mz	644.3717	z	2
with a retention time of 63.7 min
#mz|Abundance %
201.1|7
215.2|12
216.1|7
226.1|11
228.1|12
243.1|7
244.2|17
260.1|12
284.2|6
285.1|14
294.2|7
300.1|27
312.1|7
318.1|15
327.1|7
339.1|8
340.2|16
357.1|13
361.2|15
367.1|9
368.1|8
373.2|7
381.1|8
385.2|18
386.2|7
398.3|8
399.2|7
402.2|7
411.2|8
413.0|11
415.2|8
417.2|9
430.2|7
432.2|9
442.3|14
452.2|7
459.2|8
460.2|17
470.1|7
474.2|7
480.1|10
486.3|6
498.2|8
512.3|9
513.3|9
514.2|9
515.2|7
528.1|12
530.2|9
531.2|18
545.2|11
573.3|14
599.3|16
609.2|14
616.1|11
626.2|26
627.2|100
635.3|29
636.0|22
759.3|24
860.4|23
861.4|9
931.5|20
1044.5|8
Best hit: QDLATWLSLLK (prob. 0.99)
Modifications: none
Molecular formula: C60H98N14O17
Theoretical neutral mass: 1286.7234 Da
Precursor mass error: +4.2 ppm
Matched intensity: 26%
Protein: Putative teichuronic acid biosynthesis glycosyltransferase TuaG (tuaG, O32268)
Organism: Bacillus subtilis
Precursor neutral mass: 1286.729 Da
Residues whose order the peaks leave open: Q1-D2, L10-K11
Annotated peaks:
y2-NH3	243.1
y2	260.1
b3-H2O	339.1
b3-NH3	340.2
b3	357.1
y3	373.2
b4-NH3	411.2
y4	460.2
y5	573.3
precursor-H2O++	635.3
y6	759.3
y7	860.4
y7 isotope	861.4
y8	931.5
y9	1044.5

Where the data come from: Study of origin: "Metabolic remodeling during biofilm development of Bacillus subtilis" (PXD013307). The sample was sourced from Bacillus subtilis subsp. subtilis NCIB 3610 = ATCC 6051 = DSM 10. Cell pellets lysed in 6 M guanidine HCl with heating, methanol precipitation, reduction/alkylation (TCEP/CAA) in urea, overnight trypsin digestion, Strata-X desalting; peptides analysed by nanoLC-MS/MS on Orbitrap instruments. Recorded for this sample: strain: NCIB 3610; material: pellicle biofilm cells; time: 28 h. Proteins were cut into peptides with trypsin. Dissociation method: HCD. Fragment masses are of low resolution, good to about 0.5 m/z.